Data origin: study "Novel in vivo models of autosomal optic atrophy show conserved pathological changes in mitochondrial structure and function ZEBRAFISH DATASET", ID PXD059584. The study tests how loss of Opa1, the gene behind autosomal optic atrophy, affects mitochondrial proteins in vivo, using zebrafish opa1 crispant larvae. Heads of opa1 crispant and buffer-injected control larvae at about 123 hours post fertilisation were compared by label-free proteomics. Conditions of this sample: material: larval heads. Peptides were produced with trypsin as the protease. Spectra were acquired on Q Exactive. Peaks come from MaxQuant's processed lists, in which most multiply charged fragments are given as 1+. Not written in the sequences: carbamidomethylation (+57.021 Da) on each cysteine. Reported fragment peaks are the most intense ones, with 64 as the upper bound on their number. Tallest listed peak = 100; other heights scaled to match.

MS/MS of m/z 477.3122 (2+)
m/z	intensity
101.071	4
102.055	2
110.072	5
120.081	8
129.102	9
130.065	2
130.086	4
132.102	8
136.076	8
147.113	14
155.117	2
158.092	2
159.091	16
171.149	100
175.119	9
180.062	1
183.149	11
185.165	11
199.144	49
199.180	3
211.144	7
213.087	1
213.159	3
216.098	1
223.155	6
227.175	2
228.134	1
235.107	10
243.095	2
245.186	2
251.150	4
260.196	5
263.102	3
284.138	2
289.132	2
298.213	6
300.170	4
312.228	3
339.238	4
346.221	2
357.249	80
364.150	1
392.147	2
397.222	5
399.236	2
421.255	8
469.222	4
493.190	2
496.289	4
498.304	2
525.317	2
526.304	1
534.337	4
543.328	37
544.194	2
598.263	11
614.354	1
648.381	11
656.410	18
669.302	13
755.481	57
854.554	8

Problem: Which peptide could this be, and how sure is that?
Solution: VVVIWPIK
Est. probability: 0.99

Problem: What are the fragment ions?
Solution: 171.149 -> a2 | 357.249 -> y3 | 755.481 -> y6 | 199.144 -> b2 | 543.328 -> y4 | 656.410 -> y5 | 159.091 -> imm. W | 147.113 -> y1 | 183.149 -> internal-PI-CO | 185.165 -> internal-VI-CO | 129.102 -> y1-H2O | 854.554 -> y7 | 211.144 -> internal-PI | 298.213 -> b3 | 397.222 -> internal-IWP | 260.196 -> y2 | 130.086 -> y1-NH3 | 496.289 -> internal-VIWP | 300.170 -> internal-IW | 339.238 -> y3-H2O | 213.159 -> internal-VI | 312.228 -> internal-VVI | 525.317 -> y4-H2O | 399.236 -> internal-VIW | 284.138 -> internal-WP | 498.304 -> internal-VVIW | 526.304 -> y4-NH3